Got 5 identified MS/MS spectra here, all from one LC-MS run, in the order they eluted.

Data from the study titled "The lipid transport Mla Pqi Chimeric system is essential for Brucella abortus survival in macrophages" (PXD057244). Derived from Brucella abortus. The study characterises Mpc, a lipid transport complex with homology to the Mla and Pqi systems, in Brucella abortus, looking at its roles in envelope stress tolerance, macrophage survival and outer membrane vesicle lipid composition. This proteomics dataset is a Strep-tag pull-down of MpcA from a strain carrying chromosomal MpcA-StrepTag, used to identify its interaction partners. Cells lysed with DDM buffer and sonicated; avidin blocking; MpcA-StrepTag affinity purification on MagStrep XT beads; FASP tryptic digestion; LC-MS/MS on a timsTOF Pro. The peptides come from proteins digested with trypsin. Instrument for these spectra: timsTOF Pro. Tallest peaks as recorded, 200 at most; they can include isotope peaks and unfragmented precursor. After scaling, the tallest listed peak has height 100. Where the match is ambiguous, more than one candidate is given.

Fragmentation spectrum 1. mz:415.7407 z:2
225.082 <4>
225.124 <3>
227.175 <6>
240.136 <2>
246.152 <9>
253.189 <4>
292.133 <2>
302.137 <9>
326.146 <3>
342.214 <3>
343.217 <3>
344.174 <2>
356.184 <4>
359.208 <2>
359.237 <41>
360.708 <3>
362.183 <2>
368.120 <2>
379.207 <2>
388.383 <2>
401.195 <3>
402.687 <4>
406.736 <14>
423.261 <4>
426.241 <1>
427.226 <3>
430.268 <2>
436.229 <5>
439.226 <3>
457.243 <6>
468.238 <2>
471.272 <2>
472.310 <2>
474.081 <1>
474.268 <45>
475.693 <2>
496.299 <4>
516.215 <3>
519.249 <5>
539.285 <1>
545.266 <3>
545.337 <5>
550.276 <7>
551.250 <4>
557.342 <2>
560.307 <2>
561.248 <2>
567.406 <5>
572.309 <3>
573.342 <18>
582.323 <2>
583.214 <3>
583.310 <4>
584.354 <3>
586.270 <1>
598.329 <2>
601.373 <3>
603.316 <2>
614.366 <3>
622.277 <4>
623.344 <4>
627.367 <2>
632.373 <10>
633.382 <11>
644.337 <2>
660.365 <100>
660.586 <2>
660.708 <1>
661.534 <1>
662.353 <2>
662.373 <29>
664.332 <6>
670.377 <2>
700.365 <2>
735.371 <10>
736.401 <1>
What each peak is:
m/z 240.136: b3-H2O
m/z 246.152: y2
m/z 342.214: y3-NH3
m/z 359.237: y3
m/z 406.736: p-H2O^2+
m/z 457.243: y4-NH3
m/z 474.268: y4
m/z 573.342: y5
m/z 660.365: y6
Top hit: GISVDIAR
Chance of being right: 99%
Close rivals: none close
Species: Brucella abortus
Precursor neutral mass: 829.467 Da

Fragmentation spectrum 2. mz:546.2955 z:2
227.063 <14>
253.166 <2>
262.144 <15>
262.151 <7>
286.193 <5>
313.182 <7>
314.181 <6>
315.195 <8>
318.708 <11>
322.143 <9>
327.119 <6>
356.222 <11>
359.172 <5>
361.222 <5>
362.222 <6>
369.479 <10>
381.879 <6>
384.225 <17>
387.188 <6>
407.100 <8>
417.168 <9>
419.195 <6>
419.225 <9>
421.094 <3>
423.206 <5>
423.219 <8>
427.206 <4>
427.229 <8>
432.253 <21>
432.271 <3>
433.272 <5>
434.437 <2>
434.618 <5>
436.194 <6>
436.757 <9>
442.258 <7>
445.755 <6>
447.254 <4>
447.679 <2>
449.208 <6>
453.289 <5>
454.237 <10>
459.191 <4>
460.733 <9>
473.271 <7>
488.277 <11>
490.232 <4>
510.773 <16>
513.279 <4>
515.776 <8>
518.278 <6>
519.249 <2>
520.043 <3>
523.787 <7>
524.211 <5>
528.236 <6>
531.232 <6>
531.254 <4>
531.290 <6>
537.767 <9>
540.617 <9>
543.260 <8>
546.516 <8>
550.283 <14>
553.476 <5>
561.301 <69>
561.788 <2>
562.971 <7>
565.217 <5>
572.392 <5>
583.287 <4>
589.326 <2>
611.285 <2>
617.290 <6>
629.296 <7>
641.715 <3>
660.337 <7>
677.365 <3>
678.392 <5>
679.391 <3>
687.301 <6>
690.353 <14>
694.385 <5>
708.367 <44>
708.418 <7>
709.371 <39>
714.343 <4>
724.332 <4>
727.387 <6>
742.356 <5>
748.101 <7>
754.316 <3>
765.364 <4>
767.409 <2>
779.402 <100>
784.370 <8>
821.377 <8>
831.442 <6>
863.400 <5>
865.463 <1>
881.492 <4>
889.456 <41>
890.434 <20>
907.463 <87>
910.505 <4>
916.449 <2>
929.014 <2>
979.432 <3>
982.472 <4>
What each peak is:
m/z 262.151: y2
m/z 313.182: b3
m/z 361.222: y3
m/z 384.225: b4
m/z 387.188: internal EAVS
m/z 419.195: internal AFEA
m/z 432.253: y4
m/z 454.237: y8^2+
m/z 510.773: y9^2+
m/z 513.279: b5-H2O
m/z 531.290: b5
m/z 561.301: y5
m/z 660.337: b6
m/z 690.353: y6-H2O
m/z 708.367: y6
m/z 709.371: y6 isotope
m/z 714.343: b7-NH3
m/z 779.402: y7
m/z 889.456: y8-H2O
m/z 890.434: y8-NH3
m/z 907.463: y8
Top hit: ALQAFEAVSR
Chance of being right: 99%
Close rivals: none close
Species: Brucella abortus
Precursor neutral mass: 1090.576 Da

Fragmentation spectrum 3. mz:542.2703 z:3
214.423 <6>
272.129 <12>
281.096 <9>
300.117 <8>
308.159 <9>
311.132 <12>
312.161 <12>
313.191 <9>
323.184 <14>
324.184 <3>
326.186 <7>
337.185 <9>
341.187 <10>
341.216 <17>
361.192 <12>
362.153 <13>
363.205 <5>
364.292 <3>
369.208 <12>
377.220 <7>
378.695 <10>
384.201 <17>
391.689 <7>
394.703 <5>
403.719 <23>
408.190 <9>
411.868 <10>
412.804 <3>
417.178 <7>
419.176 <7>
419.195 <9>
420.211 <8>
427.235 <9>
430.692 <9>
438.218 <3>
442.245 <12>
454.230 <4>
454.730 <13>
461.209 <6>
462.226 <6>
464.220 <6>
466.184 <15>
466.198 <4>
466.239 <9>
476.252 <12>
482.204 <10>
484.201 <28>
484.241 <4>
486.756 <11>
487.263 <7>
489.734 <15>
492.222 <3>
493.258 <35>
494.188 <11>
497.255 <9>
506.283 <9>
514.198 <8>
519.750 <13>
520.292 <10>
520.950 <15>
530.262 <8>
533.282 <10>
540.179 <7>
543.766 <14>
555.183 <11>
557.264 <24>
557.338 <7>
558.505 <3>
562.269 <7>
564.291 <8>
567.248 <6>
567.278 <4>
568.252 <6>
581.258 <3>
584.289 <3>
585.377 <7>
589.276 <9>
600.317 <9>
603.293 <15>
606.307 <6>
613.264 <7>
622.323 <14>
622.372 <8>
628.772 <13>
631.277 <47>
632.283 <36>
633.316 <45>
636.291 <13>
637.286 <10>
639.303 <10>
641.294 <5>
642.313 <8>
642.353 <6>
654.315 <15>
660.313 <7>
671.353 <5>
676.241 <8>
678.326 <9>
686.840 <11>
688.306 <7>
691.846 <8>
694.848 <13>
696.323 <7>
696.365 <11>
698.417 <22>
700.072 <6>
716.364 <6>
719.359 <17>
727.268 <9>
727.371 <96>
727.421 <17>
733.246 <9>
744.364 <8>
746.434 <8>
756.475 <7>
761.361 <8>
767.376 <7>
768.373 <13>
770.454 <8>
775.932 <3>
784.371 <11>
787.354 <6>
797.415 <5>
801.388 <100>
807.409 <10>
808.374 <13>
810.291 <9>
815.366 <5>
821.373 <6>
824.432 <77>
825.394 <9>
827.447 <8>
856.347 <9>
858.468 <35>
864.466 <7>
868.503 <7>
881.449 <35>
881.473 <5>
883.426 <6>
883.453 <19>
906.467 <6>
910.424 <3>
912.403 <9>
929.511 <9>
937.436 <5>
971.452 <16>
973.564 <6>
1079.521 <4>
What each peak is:
m/z 323.184: y3-H2O
m/z 324.184: y3-H2O isotope
m/z 341.187: y3
m/z 403.719: y8-H2O^2+
m/z 419.195: b4
m/z 438.218: y4-H2O
m/z 484.241: internal PGLTD
m/z 557.264: y5
m/z 613.264: b6-H2O
m/z 631.277: b6
m/z 632.283: b6 isotope
m/z 716.364: a7
m/z 727.371: y7
m/z 744.364: b7
m/z 801.388: b8
m/z 807.409: y8-NH3
m/z 824.432: y8
m/z 881.449: y9
m/z 937.436: b10-H2O
Top hit: FPSSPDIGPGLTDHGK
Chance of being right: 90%
Close rivals: none close
Species: Brucella abortus
Precursor neutral mass: 1623.789 Da

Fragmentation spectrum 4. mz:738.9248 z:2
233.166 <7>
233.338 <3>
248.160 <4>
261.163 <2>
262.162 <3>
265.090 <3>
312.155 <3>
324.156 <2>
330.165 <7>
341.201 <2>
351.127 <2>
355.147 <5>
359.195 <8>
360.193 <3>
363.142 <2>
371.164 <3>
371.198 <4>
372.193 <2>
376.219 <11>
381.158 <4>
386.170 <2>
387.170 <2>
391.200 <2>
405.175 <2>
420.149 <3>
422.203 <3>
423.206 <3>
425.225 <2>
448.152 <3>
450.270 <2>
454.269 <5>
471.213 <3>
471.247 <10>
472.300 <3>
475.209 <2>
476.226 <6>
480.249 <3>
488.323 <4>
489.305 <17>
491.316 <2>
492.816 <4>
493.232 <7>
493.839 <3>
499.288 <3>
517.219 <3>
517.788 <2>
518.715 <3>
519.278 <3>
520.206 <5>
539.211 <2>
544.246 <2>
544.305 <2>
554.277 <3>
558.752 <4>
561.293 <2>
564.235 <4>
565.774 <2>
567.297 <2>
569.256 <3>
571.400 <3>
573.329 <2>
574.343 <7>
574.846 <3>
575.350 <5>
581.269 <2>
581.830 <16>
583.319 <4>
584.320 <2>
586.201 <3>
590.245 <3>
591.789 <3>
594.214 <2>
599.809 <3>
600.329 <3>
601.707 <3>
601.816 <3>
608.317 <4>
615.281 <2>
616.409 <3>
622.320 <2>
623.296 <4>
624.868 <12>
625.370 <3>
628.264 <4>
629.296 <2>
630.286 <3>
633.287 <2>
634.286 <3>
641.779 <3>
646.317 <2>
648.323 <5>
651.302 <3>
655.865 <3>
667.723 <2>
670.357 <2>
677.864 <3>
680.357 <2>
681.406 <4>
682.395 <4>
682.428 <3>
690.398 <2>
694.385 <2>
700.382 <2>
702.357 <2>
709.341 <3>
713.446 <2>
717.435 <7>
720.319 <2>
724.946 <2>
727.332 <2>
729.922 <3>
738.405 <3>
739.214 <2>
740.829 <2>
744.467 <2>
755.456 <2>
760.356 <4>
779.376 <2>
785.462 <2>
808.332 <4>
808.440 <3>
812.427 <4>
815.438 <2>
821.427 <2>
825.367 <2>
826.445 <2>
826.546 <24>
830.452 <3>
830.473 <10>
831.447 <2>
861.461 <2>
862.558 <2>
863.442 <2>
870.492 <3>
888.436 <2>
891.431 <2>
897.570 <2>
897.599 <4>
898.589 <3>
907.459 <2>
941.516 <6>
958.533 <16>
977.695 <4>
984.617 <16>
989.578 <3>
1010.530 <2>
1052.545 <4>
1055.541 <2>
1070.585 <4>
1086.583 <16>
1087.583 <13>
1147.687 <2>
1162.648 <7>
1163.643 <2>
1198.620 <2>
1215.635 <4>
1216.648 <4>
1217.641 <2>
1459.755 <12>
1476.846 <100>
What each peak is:
m/z 312.155: b3-H2O
m/z 330.165: b3
m/z 475.209: b4-H2O
m/z 488.323: y4
m/z 492.816: y9^2+
m/z 493.232: b4
m/z 574.343: y10^2+
m/z 574.846: y10^2+ isotope
m/z 616.409: y5
m/z 624.868: y11^2+
m/z 625.370: y11^2+ isotope
m/z 633.287: b6-H2O
m/z 651.302: b6
m/z 681.406: y12^2+
m/z 729.922: p-H2O^2+
m/z 826.546: y7
m/z 897.599: y8
m/z 984.617: y9
m/z 1070.585: b10-H2O
m/z 1147.687: y10
m/z 1476.846: p
Top hit: DLTYSAPLKVTLR
Chance of being right: 99%
Close rivals: none close
Species: Brucella abortus
Precursor neutral mass: 1475.835 Da
Likely interfering peptide: FLEQQNQVLQTK (2+, m/z 738.40): y2 248.160, y3 376.219, y4 489.305, b5 646.317, b6 760.356, y7 830.473, y8 958.533, y9 1086.583, y10 1215.635

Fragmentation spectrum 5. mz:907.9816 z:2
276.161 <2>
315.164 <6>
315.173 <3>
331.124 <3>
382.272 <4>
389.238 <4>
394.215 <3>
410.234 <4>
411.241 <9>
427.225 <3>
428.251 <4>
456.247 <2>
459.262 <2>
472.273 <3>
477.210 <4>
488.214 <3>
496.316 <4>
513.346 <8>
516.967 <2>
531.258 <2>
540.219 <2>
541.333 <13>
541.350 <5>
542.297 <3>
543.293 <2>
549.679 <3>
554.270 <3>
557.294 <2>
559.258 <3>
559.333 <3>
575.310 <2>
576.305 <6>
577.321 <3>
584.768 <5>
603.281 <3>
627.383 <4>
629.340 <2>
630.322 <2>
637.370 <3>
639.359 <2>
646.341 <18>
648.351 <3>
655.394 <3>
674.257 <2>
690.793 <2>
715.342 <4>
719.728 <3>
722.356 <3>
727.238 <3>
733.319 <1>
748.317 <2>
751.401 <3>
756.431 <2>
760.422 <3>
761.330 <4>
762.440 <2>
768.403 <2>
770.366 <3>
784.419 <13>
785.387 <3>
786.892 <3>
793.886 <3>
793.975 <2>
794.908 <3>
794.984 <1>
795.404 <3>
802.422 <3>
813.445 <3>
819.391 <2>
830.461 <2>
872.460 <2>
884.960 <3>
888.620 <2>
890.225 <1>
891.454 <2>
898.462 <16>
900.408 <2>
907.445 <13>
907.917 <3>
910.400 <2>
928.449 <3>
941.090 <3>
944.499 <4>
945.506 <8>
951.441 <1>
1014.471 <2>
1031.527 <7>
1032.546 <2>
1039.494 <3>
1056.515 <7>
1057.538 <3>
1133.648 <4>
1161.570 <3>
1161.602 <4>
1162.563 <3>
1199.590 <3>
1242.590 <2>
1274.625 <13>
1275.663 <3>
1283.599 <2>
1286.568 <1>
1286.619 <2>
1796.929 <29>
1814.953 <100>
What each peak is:
m/z 315.164: internal ISN
m/z 331.124: internal NES
m/z 389.238: y3
m/z 410.234: b4-H2O
m/z 428.251: b4
m/z 541.333: b5
m/z 557.294: y5-H2O
m/z 575.310: y5
m/z 637.370: b6-H2O
m/z 646.341: y6
m/z 784.419: b7
m/z 813.445: y8-NH3
m/z 830.461: y8
m/z 944.499: y10
m/z 1031.527: y11
m/z 1039.494: b11-NH3
m/z 1056.515: b11
m/z 1274.625: y13
m/z 1814.953: p
Top hit: LISNINESGGAIADAIEK
Chance of being right: 99%
Close rivals: none close
Species: Brucella abortus
Precursor neutral mass: 1813.949 Da